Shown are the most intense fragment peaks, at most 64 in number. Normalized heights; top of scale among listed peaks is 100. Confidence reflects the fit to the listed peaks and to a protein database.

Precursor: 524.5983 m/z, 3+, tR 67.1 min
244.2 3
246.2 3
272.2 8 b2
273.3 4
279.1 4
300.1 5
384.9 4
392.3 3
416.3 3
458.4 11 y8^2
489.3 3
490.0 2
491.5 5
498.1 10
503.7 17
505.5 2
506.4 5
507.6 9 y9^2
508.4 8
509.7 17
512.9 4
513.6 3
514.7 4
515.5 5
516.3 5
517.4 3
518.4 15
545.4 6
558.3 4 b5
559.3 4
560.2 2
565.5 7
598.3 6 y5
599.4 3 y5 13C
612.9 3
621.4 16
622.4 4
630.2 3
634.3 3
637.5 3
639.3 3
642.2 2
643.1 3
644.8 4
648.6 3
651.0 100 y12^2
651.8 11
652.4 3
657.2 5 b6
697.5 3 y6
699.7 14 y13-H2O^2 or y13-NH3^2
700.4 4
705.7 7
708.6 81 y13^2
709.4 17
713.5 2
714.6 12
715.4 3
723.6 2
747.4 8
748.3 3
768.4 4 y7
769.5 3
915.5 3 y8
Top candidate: (+57.02)-VDGNDVFAVHNVTK, 0.85
Chemical formula: C68H106N20O23
Calculated monoisotopic mass: 1570.7740 Da
Explained intensity: 48%
Backbone bonds with an ion: 7 of 13
Measured neutral mass: 1570.773 Da

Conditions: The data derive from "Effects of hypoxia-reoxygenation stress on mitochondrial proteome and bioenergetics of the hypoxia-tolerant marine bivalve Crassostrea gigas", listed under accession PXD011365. The sample comes from Magallana gigas. Sample conditions: material: gill mitochondria; extract: phosphoprotein-enriched mitochondrial proteins. The peptides result from digestion with trypsin. Note that fragmentation was by CID. Low-resolution MS/MS; allow 0.5 m/z on fragment masses.